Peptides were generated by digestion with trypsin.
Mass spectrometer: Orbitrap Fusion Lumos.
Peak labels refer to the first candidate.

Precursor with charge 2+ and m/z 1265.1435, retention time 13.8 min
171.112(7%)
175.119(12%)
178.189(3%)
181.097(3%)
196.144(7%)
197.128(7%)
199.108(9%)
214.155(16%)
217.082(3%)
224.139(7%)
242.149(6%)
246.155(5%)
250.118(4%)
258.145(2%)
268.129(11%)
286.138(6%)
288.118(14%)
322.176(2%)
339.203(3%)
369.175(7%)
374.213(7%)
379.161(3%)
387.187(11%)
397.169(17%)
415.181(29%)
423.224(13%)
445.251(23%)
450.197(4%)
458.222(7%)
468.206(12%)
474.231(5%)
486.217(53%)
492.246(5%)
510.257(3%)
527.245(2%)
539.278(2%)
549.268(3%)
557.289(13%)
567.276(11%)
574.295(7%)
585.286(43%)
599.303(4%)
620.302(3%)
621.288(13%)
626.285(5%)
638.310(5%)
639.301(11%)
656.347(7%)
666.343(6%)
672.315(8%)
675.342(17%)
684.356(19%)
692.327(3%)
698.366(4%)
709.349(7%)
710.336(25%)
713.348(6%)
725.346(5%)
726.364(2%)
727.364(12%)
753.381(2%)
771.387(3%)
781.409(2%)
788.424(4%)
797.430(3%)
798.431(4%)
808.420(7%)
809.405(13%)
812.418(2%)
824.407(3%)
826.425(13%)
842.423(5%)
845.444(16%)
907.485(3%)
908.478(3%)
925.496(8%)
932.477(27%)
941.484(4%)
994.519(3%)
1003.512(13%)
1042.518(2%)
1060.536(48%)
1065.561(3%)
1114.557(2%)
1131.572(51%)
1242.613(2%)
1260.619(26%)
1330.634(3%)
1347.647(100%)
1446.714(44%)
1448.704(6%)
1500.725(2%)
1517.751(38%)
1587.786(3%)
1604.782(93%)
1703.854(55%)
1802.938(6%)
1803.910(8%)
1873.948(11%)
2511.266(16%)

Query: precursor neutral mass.
Taking the proton mass 1.00728 off the m/z and then multiplying by 2 gives 2528.272 Da.

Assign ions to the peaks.
1347.647: y14, 1604.782: y17, 1703.854: y18, 486.217: int(PTSEA), 1131.572: y12, 1060.536: y11, 1446.714: y15, 585.286: int(PTSEAV), 1517.751: y16, 415.181: int(PTSE), 932.477: y9, 1260.619: y13, 710.336: b7-NH3, 445.251: y4, 675.342: y6, 214.155: a2, 845.444: y8, 288.118: int(SEA), 1003.512: y10, 809.405: b8-NH3, 826.425: b8, 423.224: b4-NH3, 175.119: y1, 727.364: b7, 1873.948: y20, 268.129: int(PTS-H2O), 387.187: int(SEAV), 639.301: b6-NH3, 199.108: int(PT), 925.496: b9, 224.139: b2-H2O, 808.420: b8-H2O, 171.112: int(AV), 574.295: y5, 709.349: b7-H2O, 374.213: y3, 242.149: b2, 286.138: int(PTS), 638.310: b6-H2O, 246.155: y2, 798.431: a8, 788.424: y7, 994.519: b10-H2O, 510.257: b5-NH3, 908.478: b9-NH3, 907.485: b9-H2O, 339.203: b3, 1065.561: b11-H2O, 181.097: int(PT-H2O), 217.082: int(SE), 258.145: int(VSA), 322.176: b3-NH3, 1500.725: y16-NH3, 1042.518: y11-H2O, 1242.613: y13-H2O

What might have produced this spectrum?
- QLPTSEAVVSAVSEAGASGITEAQAR (0.99)

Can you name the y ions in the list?
y1, y2, y3, y4, y5, y6, y7, y8, y9, y10, y11, y12, y13, y14, y15, y16, y17, y18 and y20.

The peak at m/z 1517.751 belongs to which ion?
m/z 1517.751: y16, the last 16 residues (AVSEAGASGITEAQAR), charge 1+.